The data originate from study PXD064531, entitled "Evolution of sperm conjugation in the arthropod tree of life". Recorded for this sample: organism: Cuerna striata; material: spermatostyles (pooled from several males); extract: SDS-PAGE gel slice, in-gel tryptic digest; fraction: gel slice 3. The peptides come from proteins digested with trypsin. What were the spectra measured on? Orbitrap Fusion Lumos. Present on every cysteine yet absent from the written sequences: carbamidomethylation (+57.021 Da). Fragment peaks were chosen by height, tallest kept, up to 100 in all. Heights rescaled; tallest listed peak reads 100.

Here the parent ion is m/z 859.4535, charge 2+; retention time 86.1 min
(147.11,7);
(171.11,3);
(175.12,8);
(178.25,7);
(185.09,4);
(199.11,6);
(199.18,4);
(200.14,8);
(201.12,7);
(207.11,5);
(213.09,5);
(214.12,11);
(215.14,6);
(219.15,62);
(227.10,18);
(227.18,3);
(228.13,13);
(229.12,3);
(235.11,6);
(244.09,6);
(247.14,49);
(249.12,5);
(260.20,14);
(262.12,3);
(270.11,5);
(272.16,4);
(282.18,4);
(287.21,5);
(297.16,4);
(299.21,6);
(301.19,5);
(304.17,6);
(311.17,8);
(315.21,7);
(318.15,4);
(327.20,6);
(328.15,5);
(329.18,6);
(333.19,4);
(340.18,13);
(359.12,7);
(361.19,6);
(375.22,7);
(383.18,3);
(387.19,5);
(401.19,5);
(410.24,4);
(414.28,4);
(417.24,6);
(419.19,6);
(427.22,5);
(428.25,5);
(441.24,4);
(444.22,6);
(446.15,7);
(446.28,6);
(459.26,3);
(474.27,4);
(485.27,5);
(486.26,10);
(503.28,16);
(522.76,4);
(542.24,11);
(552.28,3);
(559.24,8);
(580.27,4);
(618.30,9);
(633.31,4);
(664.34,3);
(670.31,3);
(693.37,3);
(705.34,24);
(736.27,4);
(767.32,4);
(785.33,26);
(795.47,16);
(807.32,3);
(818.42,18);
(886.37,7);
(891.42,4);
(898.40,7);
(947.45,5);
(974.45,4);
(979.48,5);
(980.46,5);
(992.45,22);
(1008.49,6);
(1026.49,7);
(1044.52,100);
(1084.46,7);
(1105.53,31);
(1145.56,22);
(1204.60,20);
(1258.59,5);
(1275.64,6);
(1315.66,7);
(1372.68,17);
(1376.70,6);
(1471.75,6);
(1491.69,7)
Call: VFVGGLTPEISDQDLK
Assignment confidence: almost certain
Other candidates: nothing close
Mods: none
Theoretical neutral mass: 1716.8934 Da
Cleavages seen: 13 of 15
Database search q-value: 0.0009
Source protein: RRM domain-containing protein (g.21648, A0A1B6GXQ8)
Position in protein: 100-115
Residues whose order the peaks leave open: V1-F2, G5-L6
Fragment assignments:
- y9, 1044.52
- a2, 219.15
- b2, 247.14
- y6, 705.34
- y10, 1145.56
- y7, 818.42
- int PE, 227.10
- y13, 1372.68
- y4, 503.28
- y2, 260.20
- int GGL, 228.13
- int PEI, 340.18
- int VGG, 214.12
- int PEISD, 542.24
- y4-NH3, 486.26
- y5, 618.30
- int IS, 201.12
- y12, 1315.66
- int DQD, 359.12
- y3, 375.22
- y9-H2O, 1026.49
- int SDQD, 446.15
- y1, 147.11
- int VGGL, 327.20
- int FVG, 304.17
- int FVGG, 361.19
- int LT, 215.14
- y14, 1471.75
- int TP, 199.11
- y4-H2O, 485.27
- y8, 947.45
- int PEIS, 427.22
- int GLT, 272.16
- y9++, 522.76
- int DL, 229.12
- int GL, 171.11